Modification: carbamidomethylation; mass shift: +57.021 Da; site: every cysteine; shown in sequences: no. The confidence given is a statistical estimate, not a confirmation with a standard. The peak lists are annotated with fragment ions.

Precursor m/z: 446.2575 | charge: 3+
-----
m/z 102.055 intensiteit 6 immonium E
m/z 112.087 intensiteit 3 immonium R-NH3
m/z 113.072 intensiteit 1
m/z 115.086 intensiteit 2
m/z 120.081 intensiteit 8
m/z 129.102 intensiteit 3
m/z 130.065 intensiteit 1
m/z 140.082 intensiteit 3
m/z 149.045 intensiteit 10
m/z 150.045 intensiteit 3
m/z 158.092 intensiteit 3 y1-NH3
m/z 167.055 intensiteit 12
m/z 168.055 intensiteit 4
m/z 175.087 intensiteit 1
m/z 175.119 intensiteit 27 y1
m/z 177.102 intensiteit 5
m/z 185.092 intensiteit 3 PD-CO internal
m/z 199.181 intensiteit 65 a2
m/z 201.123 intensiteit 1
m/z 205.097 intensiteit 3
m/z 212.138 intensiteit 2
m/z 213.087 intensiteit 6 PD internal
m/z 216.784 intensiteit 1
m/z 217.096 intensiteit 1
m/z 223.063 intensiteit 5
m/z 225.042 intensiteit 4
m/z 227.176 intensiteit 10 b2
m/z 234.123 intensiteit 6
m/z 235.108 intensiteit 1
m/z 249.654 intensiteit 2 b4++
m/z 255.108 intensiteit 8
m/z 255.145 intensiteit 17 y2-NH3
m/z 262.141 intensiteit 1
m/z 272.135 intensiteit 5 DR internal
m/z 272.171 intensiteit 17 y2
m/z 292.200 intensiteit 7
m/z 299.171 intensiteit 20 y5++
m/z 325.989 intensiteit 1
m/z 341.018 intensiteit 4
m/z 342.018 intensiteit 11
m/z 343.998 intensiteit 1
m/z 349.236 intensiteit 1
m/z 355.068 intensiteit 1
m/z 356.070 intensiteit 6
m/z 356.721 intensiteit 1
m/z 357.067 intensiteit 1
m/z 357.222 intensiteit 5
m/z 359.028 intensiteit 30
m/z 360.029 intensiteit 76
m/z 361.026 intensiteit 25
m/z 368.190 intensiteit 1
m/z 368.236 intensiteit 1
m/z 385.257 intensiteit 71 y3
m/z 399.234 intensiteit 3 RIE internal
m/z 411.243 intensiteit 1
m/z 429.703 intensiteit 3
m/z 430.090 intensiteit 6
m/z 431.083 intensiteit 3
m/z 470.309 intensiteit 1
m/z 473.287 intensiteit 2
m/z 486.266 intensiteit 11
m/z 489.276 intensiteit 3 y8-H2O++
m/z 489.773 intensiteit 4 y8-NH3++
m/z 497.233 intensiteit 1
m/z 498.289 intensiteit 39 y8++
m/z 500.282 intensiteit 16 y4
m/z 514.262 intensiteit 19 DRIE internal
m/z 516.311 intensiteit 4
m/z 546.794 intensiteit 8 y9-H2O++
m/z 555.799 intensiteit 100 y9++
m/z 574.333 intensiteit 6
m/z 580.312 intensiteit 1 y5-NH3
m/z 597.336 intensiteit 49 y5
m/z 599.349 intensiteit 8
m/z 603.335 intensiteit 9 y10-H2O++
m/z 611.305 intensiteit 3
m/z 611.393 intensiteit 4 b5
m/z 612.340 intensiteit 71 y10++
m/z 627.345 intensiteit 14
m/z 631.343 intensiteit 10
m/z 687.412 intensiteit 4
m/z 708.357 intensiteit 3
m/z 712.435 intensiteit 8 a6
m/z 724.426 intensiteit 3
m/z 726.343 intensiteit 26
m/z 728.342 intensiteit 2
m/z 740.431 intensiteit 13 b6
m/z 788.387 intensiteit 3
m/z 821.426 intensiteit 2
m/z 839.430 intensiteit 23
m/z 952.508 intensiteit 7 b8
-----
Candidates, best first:
1) LIDRIEPDLPR (prob. 0.99)
Modifications: none | Chemical formula: C59H101N17O18 | Error: -0.3 ppm | Share of listed intensity explained: 60% | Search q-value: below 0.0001 | Order not shown by the fragments: none

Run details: Source organism: Frankia alni ACN14a. Sample details: strain: ACN14a. Enzyme used for proteolysis: trypsin. Instrument used: Q Exactive.